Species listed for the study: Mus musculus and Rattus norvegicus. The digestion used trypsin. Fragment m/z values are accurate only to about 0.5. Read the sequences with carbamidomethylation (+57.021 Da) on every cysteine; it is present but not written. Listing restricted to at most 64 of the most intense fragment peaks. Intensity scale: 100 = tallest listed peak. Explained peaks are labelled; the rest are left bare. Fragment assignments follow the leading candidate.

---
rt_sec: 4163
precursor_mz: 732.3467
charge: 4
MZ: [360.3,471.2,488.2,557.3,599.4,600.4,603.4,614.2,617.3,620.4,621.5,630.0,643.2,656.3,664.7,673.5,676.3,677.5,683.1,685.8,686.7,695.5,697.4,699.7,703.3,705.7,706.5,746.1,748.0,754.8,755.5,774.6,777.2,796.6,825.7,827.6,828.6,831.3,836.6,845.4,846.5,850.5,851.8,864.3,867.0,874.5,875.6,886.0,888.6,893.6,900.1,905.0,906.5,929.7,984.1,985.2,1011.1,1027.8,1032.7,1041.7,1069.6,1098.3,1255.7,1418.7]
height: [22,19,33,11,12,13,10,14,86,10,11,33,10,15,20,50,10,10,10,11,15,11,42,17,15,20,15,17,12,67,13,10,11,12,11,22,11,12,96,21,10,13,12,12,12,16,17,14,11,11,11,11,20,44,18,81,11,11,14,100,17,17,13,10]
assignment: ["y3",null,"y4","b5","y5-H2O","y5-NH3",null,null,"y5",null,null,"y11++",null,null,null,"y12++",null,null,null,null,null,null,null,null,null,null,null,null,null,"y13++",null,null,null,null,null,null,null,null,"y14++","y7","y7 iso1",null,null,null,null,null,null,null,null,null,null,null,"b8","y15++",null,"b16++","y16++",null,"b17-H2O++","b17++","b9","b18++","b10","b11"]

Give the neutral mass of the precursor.
First m/z − 1.00728, then × 4: 2925.358 Da.

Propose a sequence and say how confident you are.
* VQESISDFYWYYSGKDIIDEQGQR (confidence 0.99)

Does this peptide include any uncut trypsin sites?
Missed sites: 1, after K15.

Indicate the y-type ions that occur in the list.
y3, y4, y5, y7, y11, y12, y13, y14, y15 and y16.

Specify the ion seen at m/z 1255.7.
The peak at m/z 1255.7 is the ion b10, which here means the first 10 residues (VQESISDFYW), charge 1+.

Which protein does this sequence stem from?
Ryanodine receptor 2 (Ryr2, E9Q401, Mus musculus), residues 3880 to 3903; number of other genes with the same peptide: 1.